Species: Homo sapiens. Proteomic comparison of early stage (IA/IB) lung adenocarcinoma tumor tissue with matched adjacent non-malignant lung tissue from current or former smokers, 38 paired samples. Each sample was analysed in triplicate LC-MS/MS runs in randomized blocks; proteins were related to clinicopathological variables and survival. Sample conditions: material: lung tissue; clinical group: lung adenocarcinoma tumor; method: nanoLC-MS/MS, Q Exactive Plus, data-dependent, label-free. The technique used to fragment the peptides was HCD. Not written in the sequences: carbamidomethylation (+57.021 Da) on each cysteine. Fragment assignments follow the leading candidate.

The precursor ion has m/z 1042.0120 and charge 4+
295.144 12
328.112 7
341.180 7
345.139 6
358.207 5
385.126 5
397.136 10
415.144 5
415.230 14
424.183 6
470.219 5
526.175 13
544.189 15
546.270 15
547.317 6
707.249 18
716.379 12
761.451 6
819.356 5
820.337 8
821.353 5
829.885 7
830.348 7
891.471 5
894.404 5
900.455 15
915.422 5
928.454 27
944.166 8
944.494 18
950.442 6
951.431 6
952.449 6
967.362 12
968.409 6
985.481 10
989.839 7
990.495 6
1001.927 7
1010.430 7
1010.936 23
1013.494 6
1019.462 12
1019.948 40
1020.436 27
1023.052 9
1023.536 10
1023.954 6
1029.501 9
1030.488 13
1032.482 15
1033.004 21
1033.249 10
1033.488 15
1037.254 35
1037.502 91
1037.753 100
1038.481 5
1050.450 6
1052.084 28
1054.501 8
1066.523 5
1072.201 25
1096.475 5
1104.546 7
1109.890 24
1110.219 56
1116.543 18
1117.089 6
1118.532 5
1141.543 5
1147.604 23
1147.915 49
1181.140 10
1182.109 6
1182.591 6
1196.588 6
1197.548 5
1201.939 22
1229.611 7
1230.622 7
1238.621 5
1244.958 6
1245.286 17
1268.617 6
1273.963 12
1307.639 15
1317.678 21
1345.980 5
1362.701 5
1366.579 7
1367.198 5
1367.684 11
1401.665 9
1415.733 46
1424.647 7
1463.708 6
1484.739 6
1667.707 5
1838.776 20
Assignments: 547.32 = y5 | 761.45 = y7 +TL | 1362.70 = y14 | 1052.08 = y20(2+) | 1181.14 = y22(2+) +EE | 1238.62 = y23(2+) +D | 1317.68 = y25(2+) +GT | 1367.20 = y26(2+) +V | 1415.73 = y27(2+) +P | 944.17 = y27(3+) | 989.84 = y28(3+) +H | 1072.20 = y30(3+) +SC | 1109.89 = y31(3+) +I | 1147.60 = y32(3+) +I | 1201.94 = y33(3+) +Y | 1244.96 = y34(3+) +E | 1273.96 = y35(3+) +S | 1307.64 = y36(3+) +T | 1345.98 = y37(3+) +D | 345.14 = b3 +QDT | 950.44 = b8 | 1401.67 = b24(2+) | 1229.61 = y23-18(2+) | 328.11 = b3-17 | 415.14 = b4-17 | 544.19 = b5-17 | 707.25 = b6-17 | 819.36 = b7-18 | 820.34 = b7-17 | 1019.46 = b9-18 | 1020.44 = b9-17 | 1037.25 = precursor-18(4+) | 1037.50 = precursor-17(4+) | 385.13 = int(SCH) | 944.49 = y27(3+) M+1 | 1037.75 = precursor-17(4+) M+1 | 1110.22 = y31(3+) M+1 | 1245.29 = y34(3+) M+1
Assignment: QDTSEYIISCHPVGTDEEPLQFRVPGTSTSATLTGLTR isolated at M+1, 90%
Modifications: only the fixed ones
Chemical formula: C178H283N49O64S
Theoretical neutral mass: 4163.0117 Da
Cleavages seen: 18 of 37
Source protein: Fibronectin (FN1, P02751)
Species: Homo sapiens
Measured neutral mass: 4164.019 Da (M+1 peak)